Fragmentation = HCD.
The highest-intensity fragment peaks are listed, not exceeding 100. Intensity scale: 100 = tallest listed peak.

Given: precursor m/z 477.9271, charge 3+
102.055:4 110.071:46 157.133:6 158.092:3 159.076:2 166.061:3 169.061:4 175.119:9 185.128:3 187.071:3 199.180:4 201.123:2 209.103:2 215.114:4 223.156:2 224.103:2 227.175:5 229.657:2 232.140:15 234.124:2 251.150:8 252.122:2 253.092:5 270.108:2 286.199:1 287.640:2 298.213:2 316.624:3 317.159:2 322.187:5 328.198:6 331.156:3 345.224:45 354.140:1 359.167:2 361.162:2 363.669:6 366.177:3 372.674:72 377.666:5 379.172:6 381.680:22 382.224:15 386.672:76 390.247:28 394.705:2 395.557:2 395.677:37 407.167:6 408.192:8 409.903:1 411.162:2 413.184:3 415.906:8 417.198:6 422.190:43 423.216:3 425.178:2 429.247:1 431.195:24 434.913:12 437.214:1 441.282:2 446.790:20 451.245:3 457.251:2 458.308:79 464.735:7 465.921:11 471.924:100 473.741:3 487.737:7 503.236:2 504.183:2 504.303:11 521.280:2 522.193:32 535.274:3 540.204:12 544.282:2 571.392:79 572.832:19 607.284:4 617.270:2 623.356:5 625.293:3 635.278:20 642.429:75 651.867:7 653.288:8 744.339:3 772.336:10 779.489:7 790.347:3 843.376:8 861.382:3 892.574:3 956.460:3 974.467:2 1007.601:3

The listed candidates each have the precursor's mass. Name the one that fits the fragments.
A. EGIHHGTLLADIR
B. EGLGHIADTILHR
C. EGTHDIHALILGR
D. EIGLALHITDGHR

Answer: C
The counts of b and y ions that match are 7 for A, 4 for B, 28 for C and 2 for D.

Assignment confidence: 0.99
Fragment matches: {"p-H2O+++": 471.924, "y5": 571.392, "y4": 458.308, "b7-H2O++": 386.672, "y6": 642.429, "immonium H": 110.071, "y3": 345.224, "b8-H2O++": 422.190, "b7++": 395.677, "b5-H2O": 522.193, "y7++": 390.247, "b8++": 431.195, "b6-H2O": 635.278, "y8++": 446.790, "y10++": 572.832, "y10+++": 382.224, "y2": 232.140, "y12+++": 434.913, "b5": 540.204, "y9++": 504.303, "b7-H2O": 772.336, "y1": 175.119, "internal-IH": 251.150, "b6": 653.288, "y11+++": 415.906, "b8-H2O": 843.376, "y7": 779.489, "y12++": 651.867, "b9++": 487.737, "b4-H2O": 407.167, "y3-NH3": 328.198, "internal-AL-CO": 157.133, "y11++": 623.356, "internal-IHA": 322.187, "internal-HD": 253.092, "internal-LI": 227.175, "y2-NH3": 215.114, "internal-LI-CO": 199.180, "a1": 102.055, "b2-H2O": 169.061, "internal-AL": 185.128, "y1-NH3": 158.092, "y9": 1007.601, "internal-HDI": 366.177, "b7": 790.347, "b8": 861.382, "b2": 187.071, "y8": 892.574, "b9-H2O": 956.460, "b10-H2O++": 535.274, "a6": 625.293, "internal-ALI": 298.213, "internal-IH-CO": 223.156, "a2": 159.076, "internal-HA": 209.103, "b4": 425.178, "y4-NH3": 441.282, "b9": 974.467, "b3-H2O": 270.108, "internal-GTHD": 411.162, "y4++": 229.657, "b10++": 544.282, "internal-HDIH": 503.236, "internal-THD": 354.140, "y5++": 286.199, "internal-DIHA": 437.214}